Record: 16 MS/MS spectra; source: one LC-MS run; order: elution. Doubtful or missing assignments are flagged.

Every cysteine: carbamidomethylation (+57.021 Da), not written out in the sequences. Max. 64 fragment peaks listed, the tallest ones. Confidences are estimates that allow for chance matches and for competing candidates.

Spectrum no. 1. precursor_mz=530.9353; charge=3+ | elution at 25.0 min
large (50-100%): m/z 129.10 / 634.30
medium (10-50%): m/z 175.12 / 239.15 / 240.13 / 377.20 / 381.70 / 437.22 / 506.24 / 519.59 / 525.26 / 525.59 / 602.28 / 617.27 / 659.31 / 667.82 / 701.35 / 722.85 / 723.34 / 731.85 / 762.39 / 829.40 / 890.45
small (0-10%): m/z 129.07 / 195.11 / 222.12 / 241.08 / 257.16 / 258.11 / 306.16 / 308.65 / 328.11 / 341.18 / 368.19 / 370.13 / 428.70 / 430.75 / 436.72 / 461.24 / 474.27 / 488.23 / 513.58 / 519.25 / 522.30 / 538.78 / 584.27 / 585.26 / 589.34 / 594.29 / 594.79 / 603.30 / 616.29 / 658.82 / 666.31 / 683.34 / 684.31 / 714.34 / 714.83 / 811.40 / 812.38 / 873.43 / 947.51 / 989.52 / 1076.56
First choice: KQEESVQKQEAMR [99%]
Assignments: 175.12: y1; 239.15: b2-H2O; 240.13: b2-NH3; 257.16: b2; 258.11: int(QE); 306.16: y2; 308.65: y5-H2O++; 368.19: b3-H2O; 377.20: y3; 381.70: y6++; 436.72: y7-H2O++; 437.22: y7-NH3++; 488.23: y4-H2O; 506.24: y4; 525.26: p-NH3+++; 525.59: p-NH3+++ isotope; 538.78: y9++; 584.27: b5-H2O; 594.29: y10-H2O++; 594.79: y10-NH3++; 602.28: b5; 603.30: y10++; 616.29: y5-H2O; 617.27: y5-NH3; 634.30: y5; 658.82: y11-H2O++; 659.31: y11-NH3++; 667.82: y11++; 683.34: b6-H2O; 684.31: b6-NH3; 701.35: b6; 722.85: y12-H2O++; 723.34: y12-NH3++; 731.85: y12++; 762.39: y6; 811.40: b7-H2O; 812.38: b7-NH3; 829.40: b7; 873.43: y7-NH3; 890.45: y7; 989.52: y8; 1076.56: y9

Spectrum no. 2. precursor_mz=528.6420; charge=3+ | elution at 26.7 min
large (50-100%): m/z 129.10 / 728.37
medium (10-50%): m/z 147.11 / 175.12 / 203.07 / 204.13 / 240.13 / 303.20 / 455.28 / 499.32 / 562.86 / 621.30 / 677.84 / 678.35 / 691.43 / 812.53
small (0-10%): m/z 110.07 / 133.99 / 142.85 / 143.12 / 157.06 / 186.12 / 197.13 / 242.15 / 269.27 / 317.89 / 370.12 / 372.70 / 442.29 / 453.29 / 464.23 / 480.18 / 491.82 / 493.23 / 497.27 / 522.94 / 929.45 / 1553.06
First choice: SDEKAAVAGKKPVVGK [99%]
Assignments: 129.10: y1-H2O; 147.11: y1; 186.12: y2-H2O; 203.07: b2; 204.13: y2; 242.15: int(AAV); 303.20: y3; 442.29: y9++; 491.82: y10++; 499.32: y5; 562.86: y12++; 691.43: y14++; 812.53: y8

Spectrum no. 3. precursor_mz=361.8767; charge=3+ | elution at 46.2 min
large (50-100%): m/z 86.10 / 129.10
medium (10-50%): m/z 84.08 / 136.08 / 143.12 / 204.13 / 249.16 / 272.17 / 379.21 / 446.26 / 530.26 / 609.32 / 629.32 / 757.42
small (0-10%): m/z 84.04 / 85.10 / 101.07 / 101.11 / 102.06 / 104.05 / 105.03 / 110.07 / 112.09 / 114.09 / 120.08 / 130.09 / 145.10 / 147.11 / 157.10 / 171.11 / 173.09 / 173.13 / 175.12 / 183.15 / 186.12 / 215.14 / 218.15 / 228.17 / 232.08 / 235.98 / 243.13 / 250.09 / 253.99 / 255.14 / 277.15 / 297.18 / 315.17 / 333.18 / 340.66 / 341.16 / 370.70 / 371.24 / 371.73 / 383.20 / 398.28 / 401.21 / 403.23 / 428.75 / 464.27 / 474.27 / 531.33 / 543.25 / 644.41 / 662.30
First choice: GVAVKVEEPR [99%]
Assignments: 84.04: imm(E-H2O); 84.08: imm(K-NH3); 101.11: imm(K); 102.06: imm(E); 112.09: imm(R-NH3); 129.10: a2; 143.12: int(VA-CO); 157.10: b2; 171.11: int(VA); 175.12: y1; 228.17: int(VK); 255.14: y2-NH3; 272.17: y2; 315.17: y5++; 370.70: y6-NH3++; 379.21: y6++; 383.20: y3-H2O; 398.28: int(VAVK); 401.21: y3; 428.75: y7++; 464.27: y8++; 530.26: y4; 629.32: y5; 757.42: y6

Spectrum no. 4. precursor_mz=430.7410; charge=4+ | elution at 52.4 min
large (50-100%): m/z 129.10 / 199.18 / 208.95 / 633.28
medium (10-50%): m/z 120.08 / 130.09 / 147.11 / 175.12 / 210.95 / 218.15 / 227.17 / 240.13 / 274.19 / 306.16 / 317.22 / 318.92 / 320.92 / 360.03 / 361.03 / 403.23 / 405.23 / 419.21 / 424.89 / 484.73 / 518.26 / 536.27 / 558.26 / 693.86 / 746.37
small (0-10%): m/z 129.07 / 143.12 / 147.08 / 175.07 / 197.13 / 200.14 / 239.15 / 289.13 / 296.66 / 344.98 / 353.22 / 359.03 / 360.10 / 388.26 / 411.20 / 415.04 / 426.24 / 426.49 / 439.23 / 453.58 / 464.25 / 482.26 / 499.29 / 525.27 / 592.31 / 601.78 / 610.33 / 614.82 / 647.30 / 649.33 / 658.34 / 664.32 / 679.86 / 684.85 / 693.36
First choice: QKLEEKRAFDSAVAK [90%]
Assignments: 120.08: b2-H2O++; 129.10: y1-H2O; 130.09: y1-NH3; 147.11: y1; 200.14: y2-H2O; 218.15: y2; 239.15: b2-H2O; 240.13: b2-NH3; 306.16: b5-NH3++; 317.22: y3; 353.22: b3-NH3; 388.26: y4; 426.24: p-H2O++++; 426.49: p-NH3++++; 482.26: b4-NH3; 499.29: b4; 610.33: b5-H2O; 614.82: b10-NH3++; 658.34: b11-NH3++; 693.36: b12-H2O++; 693.86: b12-NH3++
Probable co-eluting peptide: LIDDEVR, charge 2, m/z 430.23; its peaks: 175.12: y1; 227.17: b2; 274.19: y2; 403.23: y3; 518.26: y4; 633.28: y5; 746.37: y6

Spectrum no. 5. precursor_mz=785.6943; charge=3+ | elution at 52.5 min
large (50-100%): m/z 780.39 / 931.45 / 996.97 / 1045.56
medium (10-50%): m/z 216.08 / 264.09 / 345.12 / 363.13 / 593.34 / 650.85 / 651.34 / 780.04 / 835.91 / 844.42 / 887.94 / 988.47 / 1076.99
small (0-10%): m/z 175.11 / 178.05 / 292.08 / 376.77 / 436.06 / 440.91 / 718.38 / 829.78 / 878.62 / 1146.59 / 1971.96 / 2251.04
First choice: TTCMSSQGSDDEQIKRENIR [90%]
Assignments: 175.11: a2; 264.09: int(CM-CO); 292.08: int(CM); 345.12: b3-H2O; 363.13: b3; 593.34: y9++; 650.85: y10++; 780.39: y13++; 835.91: y14-NH3++; 844.42: y14++; 887.94: y15++; 931.45: y16++; 996.97: y17++; 1076.99: y18++

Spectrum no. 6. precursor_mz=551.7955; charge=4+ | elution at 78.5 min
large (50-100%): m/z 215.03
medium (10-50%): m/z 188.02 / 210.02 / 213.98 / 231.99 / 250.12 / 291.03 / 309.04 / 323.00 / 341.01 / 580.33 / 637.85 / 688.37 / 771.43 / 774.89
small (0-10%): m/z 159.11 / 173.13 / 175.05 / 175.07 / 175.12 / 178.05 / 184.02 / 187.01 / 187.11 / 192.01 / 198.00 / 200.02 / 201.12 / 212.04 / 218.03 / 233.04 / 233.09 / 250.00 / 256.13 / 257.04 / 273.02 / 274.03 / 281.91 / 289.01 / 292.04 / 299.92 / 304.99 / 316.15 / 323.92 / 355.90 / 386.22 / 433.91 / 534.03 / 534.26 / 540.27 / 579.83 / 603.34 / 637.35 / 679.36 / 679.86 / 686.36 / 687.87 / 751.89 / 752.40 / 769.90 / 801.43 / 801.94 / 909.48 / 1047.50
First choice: ISSVSEVMKESKQPASQLQK [90%]
Assignments: 173.13: a2; 201.12: b2; 386.22: y7++; 603.34: y5; 751.89: y13++; 752.40: y13++ isotope; 771.43: y7; 909.48: y16++

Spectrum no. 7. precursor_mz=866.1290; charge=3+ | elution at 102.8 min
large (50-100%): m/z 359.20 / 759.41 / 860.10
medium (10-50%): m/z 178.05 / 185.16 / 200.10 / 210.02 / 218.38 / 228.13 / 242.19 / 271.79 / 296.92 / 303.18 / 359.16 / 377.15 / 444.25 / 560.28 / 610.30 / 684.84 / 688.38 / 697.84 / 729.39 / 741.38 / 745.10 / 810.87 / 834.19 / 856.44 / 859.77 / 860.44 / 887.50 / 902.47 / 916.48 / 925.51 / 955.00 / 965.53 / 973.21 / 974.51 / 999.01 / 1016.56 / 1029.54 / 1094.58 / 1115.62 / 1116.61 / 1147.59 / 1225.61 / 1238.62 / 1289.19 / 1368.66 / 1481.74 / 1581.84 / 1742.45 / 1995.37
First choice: [Gln->pyro-Glu]-QVAQQEAQRAQFLVEKAKQEQR [90%]
Assignments: 303.18: y2; 444.25: y7++; 560.28: y4; 684.84: b12++; 688.38: y5; 741.38: b13++; 759.41: y6; 860.44: p-NH3+++; 887.50: y7; 955.00: b17++; 965.53: y16++; 1016.56: y8; 1115.62: y9; 1147.59: b20++; 1368.66: b12; 1481.74: b13

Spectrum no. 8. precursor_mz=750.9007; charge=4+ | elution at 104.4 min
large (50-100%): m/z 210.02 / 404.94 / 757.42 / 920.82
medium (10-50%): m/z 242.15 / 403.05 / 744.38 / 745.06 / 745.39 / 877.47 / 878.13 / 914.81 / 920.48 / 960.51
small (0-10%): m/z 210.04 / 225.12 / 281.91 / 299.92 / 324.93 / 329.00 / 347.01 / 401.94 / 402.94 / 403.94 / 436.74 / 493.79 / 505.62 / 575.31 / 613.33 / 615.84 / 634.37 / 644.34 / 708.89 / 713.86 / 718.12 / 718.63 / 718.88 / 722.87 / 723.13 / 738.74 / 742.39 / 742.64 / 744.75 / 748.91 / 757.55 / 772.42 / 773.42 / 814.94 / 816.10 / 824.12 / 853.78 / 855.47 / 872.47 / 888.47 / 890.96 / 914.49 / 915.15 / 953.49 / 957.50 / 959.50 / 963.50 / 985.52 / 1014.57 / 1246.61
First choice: LQEALERQKEFDPTITDASLSLPSRR [90%]
Assignments: 225.12: b2-NH3; 242.15: b2; 493.79: y9++; 613.33: b10++; 708.89: y13++; 744.38: b12++; 748.91: y14-NH3++; 757.42: y14++; 814.94: y15++; 816.10: y21+++; 853.78: y22+++; 877.47: y23+++; 888.47: y16++; 890.96: b15-H2O++; 920.48: y24+++; 920.82: y24+++ isotope

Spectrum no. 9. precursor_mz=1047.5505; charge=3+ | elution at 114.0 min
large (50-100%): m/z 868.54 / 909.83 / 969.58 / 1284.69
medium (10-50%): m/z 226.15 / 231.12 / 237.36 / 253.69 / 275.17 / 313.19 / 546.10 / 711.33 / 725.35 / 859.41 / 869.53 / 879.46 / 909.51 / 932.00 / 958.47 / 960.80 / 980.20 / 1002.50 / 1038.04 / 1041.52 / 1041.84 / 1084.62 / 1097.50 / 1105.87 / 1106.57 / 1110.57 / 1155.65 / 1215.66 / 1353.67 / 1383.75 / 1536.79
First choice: SDPDPKAPANKAFTGFIVEADTPGIQIGRK [60%] / none of these [40%]
Assignments: 711.33: b7; 868.54: y8; 879.46: b17++; 969.58: y9; 980.20: y28+++; 1084.62: y10; 1155.65: y11; 1215.66: y23++; 1284.69: y12; 1383.75: y13

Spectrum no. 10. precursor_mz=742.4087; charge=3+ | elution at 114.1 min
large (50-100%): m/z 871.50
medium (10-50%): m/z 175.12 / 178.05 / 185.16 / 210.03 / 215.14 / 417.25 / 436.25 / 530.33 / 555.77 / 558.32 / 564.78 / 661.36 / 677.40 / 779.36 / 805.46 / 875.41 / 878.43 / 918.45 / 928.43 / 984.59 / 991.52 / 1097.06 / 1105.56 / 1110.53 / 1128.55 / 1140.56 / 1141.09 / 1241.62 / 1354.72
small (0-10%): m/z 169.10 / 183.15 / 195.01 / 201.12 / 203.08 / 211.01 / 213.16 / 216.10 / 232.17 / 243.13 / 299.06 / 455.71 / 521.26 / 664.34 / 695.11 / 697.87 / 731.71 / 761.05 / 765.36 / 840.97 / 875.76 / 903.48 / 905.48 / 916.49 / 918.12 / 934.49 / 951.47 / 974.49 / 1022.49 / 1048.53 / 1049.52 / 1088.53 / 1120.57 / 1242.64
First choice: CRPDQLTGLSLLPLSEKAAR [90%]
Assignments: 175.12: y1; 436.25: y8++; 455.71: b8-H2O++; 521.26: b9++; 555.77: b10-H2O++; 564.78: b10++; 661.36: y6; 871.50: y8; 928.43: b8; 984.59: y9; 1110.53: b10-H2O; 1128.55: b10; 1241.62: b11; 1354.72: b12

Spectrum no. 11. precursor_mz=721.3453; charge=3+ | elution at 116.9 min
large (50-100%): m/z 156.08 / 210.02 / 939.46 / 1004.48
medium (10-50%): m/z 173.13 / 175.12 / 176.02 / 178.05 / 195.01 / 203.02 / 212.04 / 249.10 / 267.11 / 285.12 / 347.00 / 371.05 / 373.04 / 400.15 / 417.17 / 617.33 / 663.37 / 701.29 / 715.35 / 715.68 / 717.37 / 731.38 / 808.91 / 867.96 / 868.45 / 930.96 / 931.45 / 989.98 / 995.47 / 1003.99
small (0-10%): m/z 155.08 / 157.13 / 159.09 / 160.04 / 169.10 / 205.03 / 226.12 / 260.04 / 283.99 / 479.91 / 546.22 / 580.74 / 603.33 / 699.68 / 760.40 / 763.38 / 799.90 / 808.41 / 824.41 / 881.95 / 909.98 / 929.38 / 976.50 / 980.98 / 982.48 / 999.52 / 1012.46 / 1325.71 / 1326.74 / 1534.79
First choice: QRVEQFARAFPMPGFDEH [90%]
Assignments: 155.08: int(PG); 156.08: y1; 267.11: y2-H2O; 285.12: y2; 400.15: y3; 417.17: int(PGFD); 546.22: int(PGFDE); 617.33: b10++; 701.29: y6; 715.35: p-H2O+++; 715.68: p-NH3+++; 731.38: b12++; 799.90: b14-NH3++; 808.41: b14++; 881.95: b15++; 929.38: y8; 930.96: b16-NH3++; 939.46: b16++; 995.47: b17-NH3++; 1003.99: b17++; 1004.48: b17++ isotope

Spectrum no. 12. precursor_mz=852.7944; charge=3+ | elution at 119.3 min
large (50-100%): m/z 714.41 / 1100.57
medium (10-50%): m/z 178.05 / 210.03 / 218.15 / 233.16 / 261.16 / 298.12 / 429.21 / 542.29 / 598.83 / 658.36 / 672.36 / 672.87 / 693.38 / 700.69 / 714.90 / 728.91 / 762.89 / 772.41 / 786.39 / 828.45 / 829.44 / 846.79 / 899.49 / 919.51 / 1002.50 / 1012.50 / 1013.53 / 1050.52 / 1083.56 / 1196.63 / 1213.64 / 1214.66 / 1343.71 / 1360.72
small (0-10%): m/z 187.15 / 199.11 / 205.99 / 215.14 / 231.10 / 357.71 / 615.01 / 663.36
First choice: APTEEGKKELLFLSNANPSLLER [90%]
Assignments: 199.11: int(PT); 231.10: int(TE); 233.16: int(LF-CO); 261.16: int(LF); 357.71: y6++; 542.29: b10++; 598.83: b11++; 663.36: b12-H2O++; 672.36: b12++; 672.87: b12++ isotope; 714.41: y6; 728.91: b13++; 772.41: b14++; 828.45: y7; 829.44: b15++; 846.79: p-H2O+++; 899.49: y8; 1013.53: y9; 1083.56: b10; 1100.57: y10; 1196.63: b11; 1213.64: y11; 1343.71: b12; 1360.72: y12

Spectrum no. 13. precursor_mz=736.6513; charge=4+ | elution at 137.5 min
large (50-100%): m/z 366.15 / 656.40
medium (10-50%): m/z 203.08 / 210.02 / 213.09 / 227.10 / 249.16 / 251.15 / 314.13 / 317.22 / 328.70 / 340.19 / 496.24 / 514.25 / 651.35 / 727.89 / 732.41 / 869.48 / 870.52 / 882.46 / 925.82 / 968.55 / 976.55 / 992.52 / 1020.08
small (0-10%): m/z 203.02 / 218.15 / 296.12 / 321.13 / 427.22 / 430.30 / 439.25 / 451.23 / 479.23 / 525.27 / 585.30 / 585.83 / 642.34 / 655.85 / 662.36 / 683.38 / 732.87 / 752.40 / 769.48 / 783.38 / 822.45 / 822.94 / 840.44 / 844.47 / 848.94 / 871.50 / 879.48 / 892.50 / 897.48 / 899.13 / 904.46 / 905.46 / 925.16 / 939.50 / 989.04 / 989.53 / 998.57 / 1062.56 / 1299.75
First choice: AMYLPDTLSPADQLKSTLQTLPEIVAK [99%]
Assignments: 203.08: b2; 213.09: int(PD); 218.15: y2; 227.10: int(PE); 296.12: int(PDT-H2O); 314.13: int(PDT); 317.22: y3; 328.70: y6++; 340.19: int(LPE); 366.15: b3; 427.22: int(LPDT); 430.30: y4; 439.25: int(PEIV); 451.23: a4; 479.23: b4; 514.25: int(PDTLS); 525.27: int(PADQL); 656.40: y6; 769.48: y7; 822.45: y23+++; 870.52: y8; 892.50: y16++; 905.46: b8; 976.55: y18++; 998.57: y9; 1020.08: y19++; 1299.75: y12

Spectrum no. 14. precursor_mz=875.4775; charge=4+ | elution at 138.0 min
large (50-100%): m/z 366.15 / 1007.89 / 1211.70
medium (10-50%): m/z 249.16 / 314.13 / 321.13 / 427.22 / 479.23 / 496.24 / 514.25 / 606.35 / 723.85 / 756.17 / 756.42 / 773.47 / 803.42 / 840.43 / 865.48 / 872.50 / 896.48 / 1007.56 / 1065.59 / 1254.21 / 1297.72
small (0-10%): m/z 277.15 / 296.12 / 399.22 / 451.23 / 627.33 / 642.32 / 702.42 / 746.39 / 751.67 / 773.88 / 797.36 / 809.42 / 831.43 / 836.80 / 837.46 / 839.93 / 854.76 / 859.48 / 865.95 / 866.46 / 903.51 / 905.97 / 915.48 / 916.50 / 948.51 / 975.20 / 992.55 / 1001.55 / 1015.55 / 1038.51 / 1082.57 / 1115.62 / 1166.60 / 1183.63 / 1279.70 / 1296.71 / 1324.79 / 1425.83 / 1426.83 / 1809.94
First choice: AMYLPDTLSPADQLKSTLQTLPEIVAKEAQVK [90%]
Assignments: 249.16: int(YL-CO); 277.15: int(YL); 296.12: int(PDT-H2O); 314.13: int(PDT); 366.15: b3; 399.22: int(TLSP); 427.22: int(LPDT); 451.23: a4; 479.23: b4; 514.25: int(PDTLS); 606.35: y11++; 702.42: y6; 756.42: y7-NH3; 865.48: y24+++; 975.20: y27+++; 1007.56: y28+++; 1211.70: y11; 1254.21: y23++; 1297.72: y24++; 1324.79: y12; 1425.83: y13; 1426.83: y13 isotope

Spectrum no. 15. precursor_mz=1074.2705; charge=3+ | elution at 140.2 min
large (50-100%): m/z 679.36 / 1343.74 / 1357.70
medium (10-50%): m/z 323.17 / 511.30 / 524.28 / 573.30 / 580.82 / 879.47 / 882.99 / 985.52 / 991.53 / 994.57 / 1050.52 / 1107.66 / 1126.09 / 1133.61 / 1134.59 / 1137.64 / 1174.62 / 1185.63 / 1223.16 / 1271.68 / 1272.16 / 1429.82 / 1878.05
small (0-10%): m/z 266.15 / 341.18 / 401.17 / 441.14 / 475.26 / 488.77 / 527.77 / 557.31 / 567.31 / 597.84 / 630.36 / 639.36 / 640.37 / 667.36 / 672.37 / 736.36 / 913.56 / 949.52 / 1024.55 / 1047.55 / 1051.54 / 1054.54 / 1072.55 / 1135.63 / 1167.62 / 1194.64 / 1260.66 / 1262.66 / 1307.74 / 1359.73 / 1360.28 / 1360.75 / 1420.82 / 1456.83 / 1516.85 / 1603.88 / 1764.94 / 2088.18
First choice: VRGPDAAPFLLGLLTNELPLPSPAAAGAPPAAR [90%]
Assignments: 266.15: int(APP); 323.17: int(GAPP); 475.26: y11++; 511.30: y5; 567.31: y13++; 597.84: b12++; 639.36: y7; 667.36: b7; 672.37: y15++; 882.99: b17++; 949.52: y11; 1024.55: b10; 1133.61: y13; 1137.64: b11; 1194.64: b12; 1307.74: b13; 1343.74: y15; 1420.82: b14; 1456.83: y16; 1764.94: b17; 1878.05: b18; 2088.18: b20

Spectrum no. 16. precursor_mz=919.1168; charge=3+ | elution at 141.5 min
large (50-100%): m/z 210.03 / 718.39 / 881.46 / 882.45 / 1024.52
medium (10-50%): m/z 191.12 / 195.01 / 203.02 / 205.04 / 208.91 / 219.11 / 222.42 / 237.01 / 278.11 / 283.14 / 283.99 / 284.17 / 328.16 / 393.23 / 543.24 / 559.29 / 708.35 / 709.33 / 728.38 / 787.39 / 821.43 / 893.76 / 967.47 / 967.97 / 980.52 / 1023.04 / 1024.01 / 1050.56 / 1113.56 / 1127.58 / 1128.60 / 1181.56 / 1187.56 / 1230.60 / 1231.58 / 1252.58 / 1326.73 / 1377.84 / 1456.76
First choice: AFYNNVLGEYEEYITKLFNYHK [90%]
Assignments: 191.12: a2; 219.11: b2; 284.17: y2; 328.16: int(NNV); 708.35: y5; 709.33: b6; 728.38: y11++; 821.43: y6; 967.47: y15++; 967.97: b16++; 1024.01: y16++; 1024.52: b17++; 1050.56: y8; 1326.73: y10

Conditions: Organisms in this study: Homo sapiens and Mus musculus. The proteins had been digested by trypsin. Analysis was carried out on Q Exactive.